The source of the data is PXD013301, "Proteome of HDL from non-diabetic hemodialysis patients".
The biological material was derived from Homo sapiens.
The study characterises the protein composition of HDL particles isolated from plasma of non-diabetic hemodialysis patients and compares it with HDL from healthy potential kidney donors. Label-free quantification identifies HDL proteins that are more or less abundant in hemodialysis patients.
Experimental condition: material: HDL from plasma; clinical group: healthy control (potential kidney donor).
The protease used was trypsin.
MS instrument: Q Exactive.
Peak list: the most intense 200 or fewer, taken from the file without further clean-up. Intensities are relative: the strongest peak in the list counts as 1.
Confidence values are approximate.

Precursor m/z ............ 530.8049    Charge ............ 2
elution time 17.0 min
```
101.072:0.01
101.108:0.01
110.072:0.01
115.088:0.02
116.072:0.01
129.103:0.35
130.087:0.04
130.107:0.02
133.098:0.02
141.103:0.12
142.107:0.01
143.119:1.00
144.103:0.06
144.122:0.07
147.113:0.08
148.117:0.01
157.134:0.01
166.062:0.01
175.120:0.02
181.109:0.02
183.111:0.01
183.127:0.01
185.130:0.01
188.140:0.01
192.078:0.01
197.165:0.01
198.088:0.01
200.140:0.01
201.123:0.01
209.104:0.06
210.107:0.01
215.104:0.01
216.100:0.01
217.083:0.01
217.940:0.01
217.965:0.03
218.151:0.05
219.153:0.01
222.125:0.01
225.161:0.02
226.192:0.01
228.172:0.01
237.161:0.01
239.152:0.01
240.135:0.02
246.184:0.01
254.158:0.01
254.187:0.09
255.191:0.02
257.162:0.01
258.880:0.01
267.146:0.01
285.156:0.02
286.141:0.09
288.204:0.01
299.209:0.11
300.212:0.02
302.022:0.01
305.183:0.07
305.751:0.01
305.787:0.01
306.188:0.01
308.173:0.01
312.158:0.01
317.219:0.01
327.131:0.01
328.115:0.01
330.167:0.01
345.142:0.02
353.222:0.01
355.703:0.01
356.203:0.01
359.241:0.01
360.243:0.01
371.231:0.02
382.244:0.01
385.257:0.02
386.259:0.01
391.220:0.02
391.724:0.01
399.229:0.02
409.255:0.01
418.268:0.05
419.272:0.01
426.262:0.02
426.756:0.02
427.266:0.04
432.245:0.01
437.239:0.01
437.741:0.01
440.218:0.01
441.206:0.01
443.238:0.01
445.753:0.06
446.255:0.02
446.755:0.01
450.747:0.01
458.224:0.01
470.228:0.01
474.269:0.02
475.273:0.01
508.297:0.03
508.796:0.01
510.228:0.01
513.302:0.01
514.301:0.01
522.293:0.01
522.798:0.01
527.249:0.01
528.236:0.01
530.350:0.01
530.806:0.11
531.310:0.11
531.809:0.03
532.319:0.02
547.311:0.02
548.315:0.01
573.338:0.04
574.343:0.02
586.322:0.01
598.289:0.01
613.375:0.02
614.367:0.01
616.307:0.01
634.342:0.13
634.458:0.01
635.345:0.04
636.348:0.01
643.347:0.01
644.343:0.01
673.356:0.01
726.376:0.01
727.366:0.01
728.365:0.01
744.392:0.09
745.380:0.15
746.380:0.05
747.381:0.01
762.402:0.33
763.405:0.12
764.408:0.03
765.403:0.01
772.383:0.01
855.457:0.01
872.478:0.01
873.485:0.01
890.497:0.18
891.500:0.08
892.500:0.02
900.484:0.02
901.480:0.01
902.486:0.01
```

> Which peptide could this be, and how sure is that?
* [+57.0215]-IKQSELSAK: high, 85%

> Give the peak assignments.
101.07 Q immonium, 101.11 K immonium, 129.10 y1-H2O, 130.09 y1-NH3, 130.11 y1-H2O M+1, 143.12 a1, 144.12 a1 M+1, 147.11 y1, 148.12 y1 M+1, 198.09 int QS-H2O, 200.14 y2-H2O, 201.12 y2-NH3, 216.10 int QS, 217.08 int SE, 218.15 y2, 219.15 y2 M+1, 257.16 int KQ, 299.21 b2, 300.21 b2 M+1, 305.18 y3, 306.19 y3 M+1, 312.16 int SEL-H2O, 327.13 int QSE-H2O, 330.17 int SEL, 345.14 int QSE, 409.26 b3-H2O, 418.27 y4, 419.27 y4 M+1, 427.27 b3, 437.24 y8-NH3²⁺, 437.74 y8-NH3²⁺ M+1, 445.75 y8²⁺, 446.26 y8²⁺ M+1, 446.76 y8²⁺ M+2, 458.22 int QSEL, 514.30 b4, 522.29 precursor-NH3²⁺, 522.80 precursor-NH3²⁺ M+1, 530.81 precursor²⁺, 531.31 precursor²⁺ M+1, 531.81 precursor²⁺ M+2, 547.31 y5, 548.32 y5 M+1, 634.34 y6, 635.35 y6 M+1, 636.35 y6 M+2, 643.35 b5, 744.39 y7-H2O, 745.38 y7-NH3, 746.38 y7-NH3 M+1, 747.38 y7-NH3 M+2, 762.40 y7, 763.41 y7 M+1, 764.41 y7 M+2, 890.50 y8, 891.50 y8 M+1, 892.50 y8 M+2